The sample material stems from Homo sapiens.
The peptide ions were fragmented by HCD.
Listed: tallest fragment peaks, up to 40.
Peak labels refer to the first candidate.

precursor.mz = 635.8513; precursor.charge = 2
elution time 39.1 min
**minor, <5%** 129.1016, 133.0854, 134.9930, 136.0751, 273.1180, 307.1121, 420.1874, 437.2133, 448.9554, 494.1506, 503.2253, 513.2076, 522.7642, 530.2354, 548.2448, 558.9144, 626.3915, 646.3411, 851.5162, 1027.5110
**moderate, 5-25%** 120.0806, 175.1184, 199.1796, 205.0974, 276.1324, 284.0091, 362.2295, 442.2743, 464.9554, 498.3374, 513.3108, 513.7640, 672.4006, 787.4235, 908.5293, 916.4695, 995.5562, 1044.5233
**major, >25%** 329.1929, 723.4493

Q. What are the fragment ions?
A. 175.12 [y1 +R] | 329.19 [y3 +PG] | 442.27 [y4 +L] | 513.31 [y5 +A] | 626.39 [y6 +L] | 723.45 [y7 +P] | 362.23 [y7++] | 851.52 [y8 +Q] | 908.53 [y9 +G] | 995.56 [y10 +S] | 205.10 [b2 +FG] | 276.13 [b3 +A] | 420.19 [b5 +SG] | 548.24 [b6 +Q] | 530.24 [b6-H2O] | 273.12 [int. SGQ] | 120.08 [imm(F)]

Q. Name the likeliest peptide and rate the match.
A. FGASGQPLALPGR
Confidence: 99%
Other contenders: none in contention